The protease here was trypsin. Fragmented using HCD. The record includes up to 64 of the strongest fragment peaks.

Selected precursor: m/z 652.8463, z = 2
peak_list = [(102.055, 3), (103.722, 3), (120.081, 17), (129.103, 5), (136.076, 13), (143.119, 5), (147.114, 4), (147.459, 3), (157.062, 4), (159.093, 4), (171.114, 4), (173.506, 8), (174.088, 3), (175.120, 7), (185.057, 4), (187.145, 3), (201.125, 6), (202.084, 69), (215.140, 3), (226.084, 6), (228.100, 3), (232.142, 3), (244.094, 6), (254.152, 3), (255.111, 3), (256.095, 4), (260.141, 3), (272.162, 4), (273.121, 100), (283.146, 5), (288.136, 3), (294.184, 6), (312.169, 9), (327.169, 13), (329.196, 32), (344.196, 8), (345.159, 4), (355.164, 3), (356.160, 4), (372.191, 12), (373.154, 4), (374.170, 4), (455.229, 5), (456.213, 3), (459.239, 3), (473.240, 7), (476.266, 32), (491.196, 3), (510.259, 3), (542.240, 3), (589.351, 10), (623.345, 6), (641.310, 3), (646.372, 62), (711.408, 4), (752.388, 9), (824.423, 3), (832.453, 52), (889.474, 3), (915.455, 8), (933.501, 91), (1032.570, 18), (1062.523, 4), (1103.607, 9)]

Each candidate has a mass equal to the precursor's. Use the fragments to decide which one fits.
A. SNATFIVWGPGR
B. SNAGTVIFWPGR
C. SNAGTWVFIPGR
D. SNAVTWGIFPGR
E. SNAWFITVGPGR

D, sequence SNAVTWGIFPGR. Matched ions (b and y): 8 for A, 7 for B, 8 for C, 14 for D and 7 for E.

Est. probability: 0.99
Fragment annotation: 175.12 -> y1 +R, 232.14 -> y2 +G, 329.20 -> y3 +P, 476.27 -> y4 +F, 589.35 -> y5 +I, 646.37 -> y6 +G, 832.45 -> y7 +W, 933.50 -> y8 +T, 1032.57 -> y9 +V, 1103.61 -> y10 +A, 202.08 -> b2 +SN, 273.12 -> b3 +A, 372.19 -> b4 +V, 473.24 -> b5 +T, 312.17 -> y3-NH3, 459.24 -> y4-NH3, 185.06 -> b2-NH3, 255.11 -> b3-H2O, 256.10 -> b3-NH3, 355.16 -> b4-NH3, 455.23 -> b5-H2O, 456.21 -> b5-NH3, 641.31 -> b6-H2O, 174.09 -> a2, 344.20 -> a4, 143.12 -> int AV-CO, 171.11 -> int AV, 201.13 -> int VT, 254.15 -> int AVT-H2O, 260.14 -> int TW-CO, 272.16 -> int AVT, 288.14 -> int TW, 345.16 -> int TWG, 120.08 -> immonium F, 159.09 -> immonium W